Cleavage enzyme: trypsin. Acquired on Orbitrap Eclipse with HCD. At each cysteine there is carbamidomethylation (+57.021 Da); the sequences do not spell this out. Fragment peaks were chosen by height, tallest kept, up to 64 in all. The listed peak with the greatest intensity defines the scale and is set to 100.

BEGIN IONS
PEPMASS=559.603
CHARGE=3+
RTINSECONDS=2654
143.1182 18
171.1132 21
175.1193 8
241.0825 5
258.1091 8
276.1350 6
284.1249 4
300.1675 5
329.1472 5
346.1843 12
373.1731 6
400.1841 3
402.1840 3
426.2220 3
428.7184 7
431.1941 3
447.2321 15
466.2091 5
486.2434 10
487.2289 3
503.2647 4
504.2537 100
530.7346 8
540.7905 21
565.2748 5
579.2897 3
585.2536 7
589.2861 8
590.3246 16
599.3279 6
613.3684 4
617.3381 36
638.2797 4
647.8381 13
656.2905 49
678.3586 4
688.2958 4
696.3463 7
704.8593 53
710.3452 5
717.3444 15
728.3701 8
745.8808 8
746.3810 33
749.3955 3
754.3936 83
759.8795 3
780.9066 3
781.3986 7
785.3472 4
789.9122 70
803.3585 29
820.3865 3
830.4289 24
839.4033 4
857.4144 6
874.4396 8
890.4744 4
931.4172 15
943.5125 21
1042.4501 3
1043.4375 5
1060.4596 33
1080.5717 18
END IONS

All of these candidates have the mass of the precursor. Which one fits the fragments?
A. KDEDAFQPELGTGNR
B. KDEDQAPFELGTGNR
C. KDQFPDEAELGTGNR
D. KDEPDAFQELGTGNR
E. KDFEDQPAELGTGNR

D, peptide KDEPDAFQELGTGNR. b and y ions that find a matching peak: 13 for A, 12 for B, 11 for C, 17 for D and 12 for E.

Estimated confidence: 0.99
Peaks accounted for: [(175.1193, "y1"), (258.1091, "internal-QE"), (276.1350, "internal-FQ"), (284.1249, "b5-H2O(2+)"), (300.1675, "y6-H2O(2+)"), (346.1843, "y3"), (373.1731, "b3"), (402.1840, "b7(2+)"), (428.7184, "y8-H2O(2+)"), (431.1941, "internal-PDAF"), (447.2321, "y4"), (466.2091, "b8(2+)"), (486.2434, "y5-H2O"), (487.2289, "y5-NH3"), (504.2537, "y5"), (530.7346, "b9(2+)"), (585.2536, "b5"), (599.3279, "y6-H2O"), (617.3381, "y6"), (638.2797, "b6-H2O"), (656.2905, "b6"), (688.2958, "internal-PDAFQE"), (717.3444, "y13(2+)"), (728.3701, "y7-H2O"), (746.3810, "y7"), (785.3472, "b7-H2O"), (803.3585, "b7"), (857.4144, "y8-NH3"), (874.4396, "y8"), (931.4172, "b8"), (1042.4501, "b9-H2O"), (1043.4375, "b9-NH3"), (1060.4596, "b9")]
Likely co-fragmented peptide: VAVNDVHLLQYNHR, 3+, precursor 559.97. Ions: b2 171.1132, y3 426.2220, y4 589.2861, y6 830.4289, y7 943.5125, y8 1080.5717